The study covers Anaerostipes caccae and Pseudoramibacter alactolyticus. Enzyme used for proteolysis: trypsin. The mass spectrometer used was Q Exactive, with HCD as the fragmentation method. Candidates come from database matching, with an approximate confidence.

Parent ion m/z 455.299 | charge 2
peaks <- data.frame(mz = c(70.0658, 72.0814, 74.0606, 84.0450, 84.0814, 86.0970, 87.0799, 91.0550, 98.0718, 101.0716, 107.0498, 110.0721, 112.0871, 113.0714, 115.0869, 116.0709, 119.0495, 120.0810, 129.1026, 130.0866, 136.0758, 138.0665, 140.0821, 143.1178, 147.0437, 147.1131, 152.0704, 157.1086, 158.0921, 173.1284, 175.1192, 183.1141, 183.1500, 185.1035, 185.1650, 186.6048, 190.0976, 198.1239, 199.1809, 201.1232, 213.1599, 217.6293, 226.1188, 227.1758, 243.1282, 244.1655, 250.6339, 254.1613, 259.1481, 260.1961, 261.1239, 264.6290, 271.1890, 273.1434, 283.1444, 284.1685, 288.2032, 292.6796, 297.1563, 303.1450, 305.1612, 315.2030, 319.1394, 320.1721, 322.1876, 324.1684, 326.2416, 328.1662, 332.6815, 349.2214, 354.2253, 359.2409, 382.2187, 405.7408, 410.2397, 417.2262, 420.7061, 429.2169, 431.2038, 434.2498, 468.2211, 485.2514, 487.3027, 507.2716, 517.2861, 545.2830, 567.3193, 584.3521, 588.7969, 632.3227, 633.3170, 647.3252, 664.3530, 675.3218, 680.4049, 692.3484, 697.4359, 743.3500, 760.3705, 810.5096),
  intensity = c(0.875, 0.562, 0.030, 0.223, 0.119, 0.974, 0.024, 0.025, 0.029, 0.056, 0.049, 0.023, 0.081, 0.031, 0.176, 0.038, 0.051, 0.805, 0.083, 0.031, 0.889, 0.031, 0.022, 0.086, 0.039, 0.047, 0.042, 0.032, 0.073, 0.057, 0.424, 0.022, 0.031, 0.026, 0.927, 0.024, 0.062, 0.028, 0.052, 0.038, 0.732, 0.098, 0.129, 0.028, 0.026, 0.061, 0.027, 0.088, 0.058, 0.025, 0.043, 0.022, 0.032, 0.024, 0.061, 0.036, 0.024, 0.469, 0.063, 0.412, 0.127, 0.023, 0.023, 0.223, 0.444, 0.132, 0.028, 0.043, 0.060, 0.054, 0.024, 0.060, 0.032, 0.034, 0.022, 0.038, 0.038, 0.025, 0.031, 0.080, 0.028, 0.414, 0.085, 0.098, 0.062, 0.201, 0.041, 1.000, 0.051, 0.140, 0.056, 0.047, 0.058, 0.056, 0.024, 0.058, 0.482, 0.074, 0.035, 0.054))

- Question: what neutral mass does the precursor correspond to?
  908.583 Da [(m/z − 1.00728) × 2].

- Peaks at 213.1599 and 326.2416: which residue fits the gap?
  For a gap of 113.0817, the match is leucine or isoleucine (L/I), with residue mass 113.0841.

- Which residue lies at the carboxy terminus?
  R = arginine.

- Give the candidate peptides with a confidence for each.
  VILPQAIR (confident)

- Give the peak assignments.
  y1 +R 175.12, y2 +I 288.20, y3 +A 359.24, y4 +Q 487.30, y5 +P 584.35, y5^2 292.68, y6 +L 697.44, y6^2 349.22, b2 +VI 213.16, b3 +L 326.24, y1-H2O 157.11, y1-NH3 158.09, y5-NH3^2 284.17, y6-NH3 680.40, a2 185.17, int(PQ-CO) 198.12, int(IL-CO) 199.18, int(PQ) 226.12, int(IL) 227.18, int(PQA) 297.16, int(LPQA) 410.24, P immonium 70.07, V immonium 72.08, Q-NH3 immonium 84.05, L/I immonium 86.10, Q immonium 101.07, R-NH3 immonium 112.09

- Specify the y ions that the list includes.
  y1, y2, y3, y4, y5 and y6.

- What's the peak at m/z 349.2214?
  It is y6^2 at m/z 349.2214: the last 6 residues (LPQAIR), charge 2+.

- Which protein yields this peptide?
  ABC transporter, permease protein (ANACAC_00233, B0M9L4, Anaerostipes caccae), residues 144 to 151 (shared; other genes: 1).

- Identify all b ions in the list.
  b2 and b3.